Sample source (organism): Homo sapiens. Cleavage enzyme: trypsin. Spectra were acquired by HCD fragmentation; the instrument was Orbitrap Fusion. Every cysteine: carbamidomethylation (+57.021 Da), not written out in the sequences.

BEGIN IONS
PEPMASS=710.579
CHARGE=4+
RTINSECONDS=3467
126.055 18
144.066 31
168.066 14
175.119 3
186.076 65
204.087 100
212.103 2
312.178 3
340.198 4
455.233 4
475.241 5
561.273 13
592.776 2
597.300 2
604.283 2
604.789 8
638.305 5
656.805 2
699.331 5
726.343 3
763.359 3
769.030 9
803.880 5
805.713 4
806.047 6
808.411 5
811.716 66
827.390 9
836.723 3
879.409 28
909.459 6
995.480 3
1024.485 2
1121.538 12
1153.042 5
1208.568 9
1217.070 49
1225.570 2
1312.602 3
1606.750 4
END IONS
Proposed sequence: GAPNKEET[HexNAc]PAT[HexNAc]ESPDTGLYYHR
Estimated probability: 15%
Also possible: GAPNKEETPAT[HexNAc]ES[HexNAc]PDTGLYYHR (10%); GAPN[HexNAc]KEET[HexNAc]PATESPDTGLYYHR (10%)
Peak labels (top candidate): y1 (175.119), y2 (312.178), y7++ (455.233), y3 (475.241), y9++ (561.273), b6 (597.300), y10++ (604.789), y4 (638.305), b7 (726.343), y6 (808.411), y7 (909.459), y8 (1024.485), y9 (1121.538), y10 (1208.568)